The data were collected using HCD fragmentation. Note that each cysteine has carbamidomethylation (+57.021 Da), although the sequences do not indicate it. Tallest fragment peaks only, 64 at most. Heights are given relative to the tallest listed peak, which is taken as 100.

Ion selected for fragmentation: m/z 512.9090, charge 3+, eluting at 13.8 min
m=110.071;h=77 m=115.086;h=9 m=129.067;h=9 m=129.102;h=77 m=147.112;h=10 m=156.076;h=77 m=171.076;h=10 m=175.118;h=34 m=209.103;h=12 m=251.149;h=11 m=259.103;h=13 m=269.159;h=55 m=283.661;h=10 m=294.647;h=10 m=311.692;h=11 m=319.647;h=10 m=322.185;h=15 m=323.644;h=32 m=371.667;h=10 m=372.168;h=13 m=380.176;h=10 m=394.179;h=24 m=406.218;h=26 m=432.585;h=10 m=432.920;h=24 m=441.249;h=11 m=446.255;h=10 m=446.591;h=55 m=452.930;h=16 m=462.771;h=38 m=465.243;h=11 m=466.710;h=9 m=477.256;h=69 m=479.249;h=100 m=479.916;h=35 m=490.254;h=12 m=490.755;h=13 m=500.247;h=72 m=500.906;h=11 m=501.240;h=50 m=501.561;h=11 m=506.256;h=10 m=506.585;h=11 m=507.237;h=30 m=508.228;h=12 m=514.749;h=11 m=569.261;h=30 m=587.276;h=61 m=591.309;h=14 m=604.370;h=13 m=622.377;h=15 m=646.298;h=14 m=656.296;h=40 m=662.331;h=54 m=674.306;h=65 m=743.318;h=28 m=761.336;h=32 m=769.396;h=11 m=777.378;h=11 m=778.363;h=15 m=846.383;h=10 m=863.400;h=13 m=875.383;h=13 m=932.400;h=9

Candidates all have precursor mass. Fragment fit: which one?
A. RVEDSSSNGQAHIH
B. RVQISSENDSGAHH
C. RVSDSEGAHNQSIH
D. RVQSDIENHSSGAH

A = RVEDSSSNGQAHIH. How many b and y ions does each candidate match? 13 for A, 3 for B, 4 for C and 1 for D.

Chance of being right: 0.99
Peak assignments:
mz,ion
156.076,y1+
110.071,imm H
500.247,b4+
477.256,y4+
674.306,b6+
587.276,b5+
269.159,y2+
662.331,y6+
656.296,b6-H2O+
761.336,b7+
569.261,b5-H2O+
507.237,precursor-NH3+++
743.318,b7-H2O+
406.218,y3+
394.179,internal-GQAH
322.185,internal-AHI
372.168,b7-H2O++
875.383,b8+
259.103,internal-SNG
863.400,y8+
209.103,internal-AH
251.149,y2-H2O+
294.647,y5-NH3++
846.383,y8-NH3+
380.176,y7-NH3++
932.400,b9+
466.710,b9++